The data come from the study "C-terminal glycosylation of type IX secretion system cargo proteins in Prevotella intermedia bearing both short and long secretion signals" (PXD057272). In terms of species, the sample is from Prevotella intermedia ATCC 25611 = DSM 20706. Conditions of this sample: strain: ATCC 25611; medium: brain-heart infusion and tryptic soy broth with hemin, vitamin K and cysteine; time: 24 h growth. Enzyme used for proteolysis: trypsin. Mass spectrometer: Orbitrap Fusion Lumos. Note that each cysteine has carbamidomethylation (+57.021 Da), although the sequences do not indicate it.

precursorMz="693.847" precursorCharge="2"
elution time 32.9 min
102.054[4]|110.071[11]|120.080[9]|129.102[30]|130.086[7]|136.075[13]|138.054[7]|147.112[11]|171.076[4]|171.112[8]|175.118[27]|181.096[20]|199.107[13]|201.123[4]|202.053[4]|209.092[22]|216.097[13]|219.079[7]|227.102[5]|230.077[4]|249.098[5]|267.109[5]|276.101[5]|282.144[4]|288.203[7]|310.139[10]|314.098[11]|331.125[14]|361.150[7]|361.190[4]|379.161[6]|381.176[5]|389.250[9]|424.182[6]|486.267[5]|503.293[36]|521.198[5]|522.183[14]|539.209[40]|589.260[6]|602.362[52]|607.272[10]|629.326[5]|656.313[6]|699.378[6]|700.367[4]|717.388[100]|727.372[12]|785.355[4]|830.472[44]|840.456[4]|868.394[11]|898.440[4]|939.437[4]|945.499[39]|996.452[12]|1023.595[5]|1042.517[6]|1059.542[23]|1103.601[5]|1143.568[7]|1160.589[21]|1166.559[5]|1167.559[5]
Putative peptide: EPTNDIDVNTLR
How sure: very strong
Modifications: none | Theoretical neutral mass: 1385.6787 Da | Explained intensity: 64% | Bonds covered: 11 of 11 | From protein: Energy-dependent translational throttle protein EttA (ettA, A0A246EX97) | Order not fixed by the main ion series: none
Marked peaks: 717.388 [y6] | 602.362 [y5] | 830.472 [y7] | 539.209 [b5-18] | 945.499 [y8] | 503.293 [y4] | 175.118 [y1] | 1059.542 [y9] | 209.092 [b2-18] | 1160.589 [y10] | 331.125 [int(TND)] | 199.107 [a2] | 216.097 [int(TN)] | 310.139 [b3-18] | 389.250 [y3] | 1143.568 [y10-17] | 288.203 [y2] | 699.378 [y6-18] | 1042.517 [y9-17] | 424.182 [b4-18] | 629.326 [y11^2] | 486.267 [y4-17] | 227.102 [b2] | 700.367 [y6-17] | 230.077 [int(ND)] | 102.054 [a1]